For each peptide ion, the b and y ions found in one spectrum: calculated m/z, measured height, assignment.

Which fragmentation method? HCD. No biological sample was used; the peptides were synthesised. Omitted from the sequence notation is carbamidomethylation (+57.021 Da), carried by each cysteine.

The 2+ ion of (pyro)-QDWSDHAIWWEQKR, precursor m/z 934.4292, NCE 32
175.119;3000 <y1>
303.214;600 <y2>
413.146;1000 <b3>
431.272;1899 <y3>
500.178;200 <b4>
558.801;200 <y8++>
560.315;2099 <y4>
627.331;3701 <y9++>
684.844;500 <y10++>
728.360;900 <y11++>
746.394;4699 <y5>
752.263;5600 <b6>
821.400;1800 <y12++>
823.301;6201 <b7>
932.474;9999 <y6>
936.385;3701 <b8>
1045.558;5898 <y7>
1116.595;5497 <y8>
1122.464;700 <b9>
1253.654;1100 <y9>
1308.543;300 <b10>
1368.681;600 <y10>
1437.586;200 <b11>
1455.713;200 <y11>
1565.644;100 <b12>
1693.739;200 <b13>

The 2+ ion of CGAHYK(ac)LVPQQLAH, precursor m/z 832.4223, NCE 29
156.077;7299 <y1>
227.114;3000 <y2>
289.096;100 <b3>
340.198;900 <y3>
426.155;1800 <b4>
468.257;700 <y4>
589.219;1500 <b5>
598.798;200 <b10++>
662.827;500 <b11++>
688.378;1200 <y11++>
693.368;6201 <y6>
719.369;400 <b12++>
759.324;1899 <b6>
792.436;900 <y7>
872.408;3100 <b7>
905.520;700 <y8>
971.477;9999 <b8>
1075.626;1000 <y9>
1196.588;500 <b10>
1238.689;900 <y10>
1324.647;400 <b11>
1437.731;400 <b12>
1508.768;800 <b13>

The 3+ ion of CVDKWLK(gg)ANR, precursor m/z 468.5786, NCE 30
175.119;3200 <y1>
260.106;1400 <b2>
289.162;2600 <y2>
301.672;1400 <y4++>
345.157;600 <b5++>
358.214;600 <y5++>
360.199;8500 <y3>
375.133;800 <b3>
451.254;900 <y6++>
503.228;500 <b4>
515.301;3200 <y7++>
572.815;9999 <y8++>
602.337;7699 <y4>
622.349;2700 <y9++>
689.308;1500 <b5>
715.421;3300 <y5>
802.392;1200 <b6>
901.500;4299 <y6>

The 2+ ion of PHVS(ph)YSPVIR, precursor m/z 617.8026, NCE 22
175.119;1700 <y1>
235.119;9999 <b2>
334.187;2300 <b3>
484.324;2500 <y4>
501.186;1000 <b4>
571.356;2600 <y5>
664.249;700 <b5>
734.420;3798 <y6>
751.281;1200 <b6>
901.418;3401 <y7>
947.402;400 <b8>
1000.486;4299 <y8>
1060.486;1400 <b9>